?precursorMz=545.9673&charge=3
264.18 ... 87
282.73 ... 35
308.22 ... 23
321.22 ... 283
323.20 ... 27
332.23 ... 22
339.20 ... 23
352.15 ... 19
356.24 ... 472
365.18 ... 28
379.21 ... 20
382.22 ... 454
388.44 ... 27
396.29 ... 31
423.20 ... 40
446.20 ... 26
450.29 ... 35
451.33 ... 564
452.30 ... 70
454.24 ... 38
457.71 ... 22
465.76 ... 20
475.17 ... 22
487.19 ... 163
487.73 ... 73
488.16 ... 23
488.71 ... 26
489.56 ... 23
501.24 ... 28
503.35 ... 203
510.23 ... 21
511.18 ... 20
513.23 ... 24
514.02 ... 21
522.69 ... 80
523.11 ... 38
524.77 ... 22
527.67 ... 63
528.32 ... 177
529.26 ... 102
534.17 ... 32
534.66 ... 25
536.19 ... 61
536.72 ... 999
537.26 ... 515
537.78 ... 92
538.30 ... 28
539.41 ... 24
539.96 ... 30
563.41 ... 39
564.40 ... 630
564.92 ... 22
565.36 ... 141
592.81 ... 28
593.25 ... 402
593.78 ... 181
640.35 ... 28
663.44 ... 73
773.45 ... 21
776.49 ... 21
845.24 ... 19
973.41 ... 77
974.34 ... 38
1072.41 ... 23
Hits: {"(+304.21)-DM(+15.99)YDQVLK(+304.21)": 0.98}
Mods: a TMTpro tag on the N-terminus, oxidation on M2 and a TMTpro tag on K8
Elemental formula: C60[13C]14H120N12[15N]4O22S
Theoretical neutral mass: 1634.8835 Da
Matched intensity: 44%
Bond coverage: 4 of 7
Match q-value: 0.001
Measured neutral mass: 1634.880 Da
Interpreted peaks:
264.18 ... 87 none
282.73 ... 35 none
308.22 ... 23 none
321.22 ... 283 none
323.20 ... 27 none
332.23 ... 22 none
339.20 ... 23 none
352.15 ... 19 none
356.24 ... 472 none
365.18 ... 28 none
379.21 ... 20 none
382.22 ... 454 none
388.44 ... 27 none
396.29 ... 31 y4^2
423.20 ... 40 b4^2
446.20 ... 26 none
450.29 ... 35 none
451.33 ... 564 y1
452.30 ... 70 y1 M+1
454.24 ... 38 none
457.71 ... 22 none
465.76 ... 20 none
475.17 ... 22 none
487.19 ... 163 b5^2
487.73 ... 73 none
488.16 ... 23 none
488.71 ... 26 none
489.56 ... 23 none
501.24 ... 28 none
503.35 ... 203 none
510.23 ... 21 none
511.18 ... 20 none
513.23 ... 24 none
514.02 ... 21 none
522.69 ... 80 none
523.11 ... 38 none
524.77 ... 22 none
527.67 ... 63 none
528.32 ... 177 none
529.26 ... 102 none
534.17 ... 32 none
534.66 ... 25 none
536.19 ... 61 none
536.72 ... 999 b6^2
537.26 ... 515 none
537.78 ... 92 none
538.30 ... 28 none
539.41 ... 24 none
539.96 ... 30 none
563.41 ... 39 none
564.40 ... 630 y2
564.92 ... 22 none
565.36 ... 141 none
592.81 ... 28 none
593.25 ... 402 b7^2
593.78 ... 181 none
640.35 ... 28 none
663.44 ... 73 y3
773.45 ... 21 none
776.49 ... 21 none
845.24 ... 19 b4
973.41 ... 77 b5
974.34 ... 38 b5 M+1
1072.41 ... 23 b6

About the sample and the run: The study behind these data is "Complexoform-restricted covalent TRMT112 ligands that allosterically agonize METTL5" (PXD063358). Organism of origin: Homo sapiens. Experimental condition: strain: Ramos; material: cells; extract: streptavidin enrichment of probe-labelled proteins (protein-directed ABPP); method: TMT multiplex, MS3, Orbitrap; multiplexed conditions: DMSO or competitors FWG-1A, FWG-1B, FWG-2A, FWG-2B (50 µM, 3 h) followed by alkyne probes FWG-3A, FWG-3B, FWG-4A, FWG-4B (10 µM, 1 h); fraction: 05. The enzyme used for digestion was trypsin. Fragmentation by CID. MS2 resolution: low (0.5 m/z tolerance).